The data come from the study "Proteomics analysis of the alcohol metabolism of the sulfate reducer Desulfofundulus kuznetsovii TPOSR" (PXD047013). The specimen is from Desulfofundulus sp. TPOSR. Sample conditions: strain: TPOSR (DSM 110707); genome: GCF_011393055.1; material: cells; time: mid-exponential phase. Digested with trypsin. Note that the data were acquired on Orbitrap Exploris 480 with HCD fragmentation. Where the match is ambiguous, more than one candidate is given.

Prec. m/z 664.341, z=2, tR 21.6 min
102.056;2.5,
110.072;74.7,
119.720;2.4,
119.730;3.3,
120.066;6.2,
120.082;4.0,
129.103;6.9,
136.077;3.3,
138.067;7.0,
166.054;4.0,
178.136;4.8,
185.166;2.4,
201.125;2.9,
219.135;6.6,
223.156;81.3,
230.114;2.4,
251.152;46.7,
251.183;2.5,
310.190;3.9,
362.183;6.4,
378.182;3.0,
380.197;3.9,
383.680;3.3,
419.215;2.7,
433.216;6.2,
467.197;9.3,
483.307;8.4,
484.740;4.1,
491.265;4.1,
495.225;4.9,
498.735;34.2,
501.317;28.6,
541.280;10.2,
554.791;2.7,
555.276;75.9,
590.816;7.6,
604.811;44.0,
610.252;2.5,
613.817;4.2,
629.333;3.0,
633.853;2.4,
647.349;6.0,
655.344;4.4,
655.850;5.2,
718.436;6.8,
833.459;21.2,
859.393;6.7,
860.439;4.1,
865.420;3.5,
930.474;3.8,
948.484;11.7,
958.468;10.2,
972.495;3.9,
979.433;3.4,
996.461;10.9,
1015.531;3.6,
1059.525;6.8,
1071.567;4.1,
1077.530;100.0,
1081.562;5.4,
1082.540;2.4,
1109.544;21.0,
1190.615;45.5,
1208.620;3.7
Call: HIEDDRVMLVT
Certainty: 99%
Modified residues: none
Formula: C56H94N16O19S
Cleavages seen: 10 of 10
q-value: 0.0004
Source protein: NADPH-dependent 2,4-dienoyl-CoA reductase, sulfur reductase (SAMN02745219_01747, A0A1M6GIJ0)
Position in protein: 492-502
Measured neutral mass: 1326.667 Da
Explained peaks:
  120.066 y1
  219.135 y2
  718.436 y6
  833.459 y7
  948.484 y8
  1077.530 y9
  1190.615 y10
  251.152 b2
  380.197 b3
  495.225 b4
  610.252 b5
  383.680 b6++
  865.420 b7
  433.216 b7++
  996.461 b8
  498.735 b8++
  1109.544 b9
  555.276 b9++
  1208.620 b10
  604.811 b10++
  102.056 y1-H2O
  201.125 y2-H2O
  930.474 y8-H2O
  1059.525 y9-H2O
  362.183 b3-H2O
  979.433 b8-NH3
  223.156 a2
  655.344 parent-H2O++
  110.072 immonium H
  655.850 parent-H2O++ isotope